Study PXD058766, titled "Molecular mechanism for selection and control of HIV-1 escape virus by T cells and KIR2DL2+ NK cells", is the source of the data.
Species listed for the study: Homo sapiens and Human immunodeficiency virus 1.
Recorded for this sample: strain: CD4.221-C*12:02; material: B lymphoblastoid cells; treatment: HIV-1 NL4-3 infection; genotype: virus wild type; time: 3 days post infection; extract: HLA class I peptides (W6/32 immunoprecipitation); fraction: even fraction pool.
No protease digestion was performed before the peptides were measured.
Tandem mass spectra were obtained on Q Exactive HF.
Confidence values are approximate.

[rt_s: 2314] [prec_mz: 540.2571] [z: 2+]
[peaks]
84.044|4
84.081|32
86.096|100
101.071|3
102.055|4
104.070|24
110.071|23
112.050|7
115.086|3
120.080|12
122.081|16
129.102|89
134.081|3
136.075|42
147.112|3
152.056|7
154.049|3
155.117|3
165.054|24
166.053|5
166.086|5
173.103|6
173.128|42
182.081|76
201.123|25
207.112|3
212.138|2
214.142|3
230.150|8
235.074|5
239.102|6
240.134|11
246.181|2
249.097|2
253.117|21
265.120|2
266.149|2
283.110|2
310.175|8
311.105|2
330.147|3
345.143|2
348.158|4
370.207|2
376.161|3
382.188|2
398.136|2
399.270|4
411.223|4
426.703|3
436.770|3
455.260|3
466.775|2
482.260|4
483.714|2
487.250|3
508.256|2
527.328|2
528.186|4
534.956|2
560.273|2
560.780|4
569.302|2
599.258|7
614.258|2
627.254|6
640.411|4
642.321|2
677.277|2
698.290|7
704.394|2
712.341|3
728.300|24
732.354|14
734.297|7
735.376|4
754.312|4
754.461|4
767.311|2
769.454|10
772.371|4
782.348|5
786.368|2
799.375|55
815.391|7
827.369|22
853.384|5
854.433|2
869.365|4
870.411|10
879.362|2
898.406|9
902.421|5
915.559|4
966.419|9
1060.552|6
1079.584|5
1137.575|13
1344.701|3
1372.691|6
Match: ISM(+15.99)YSATKY
Confidence: high, 99%
Mods: oxidation on M3
Chemical formula: C48H74N10O16S
Calculated mass: 1078.5005 Da
Error: -0.8 ppm
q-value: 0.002
Order not fixed by the main ion series: Y4-S5
Fragment ions: 84.081 -> imm(K-NH3) | 86.096 -> imm(L/I) | 136.075 -> imm(Y) | 173.128 -> a2 | 182.081 -> y1 | 201.123 -> b2 | 310.175 -> y2 | 330.147 -> b3-H2O | 348.158 -> b3 | 398.136 -> int. SM(+15.99)Y | 411.223 -> y3 | 482.260 -> y4 | 483.714 -> y8++ | 508.256 -> precursor-CH4SO++ | 732.354 -> y6 | 815.391 -> y7-CH4SO | 902.421 -> y8-CH4SO | 966.419 -> y8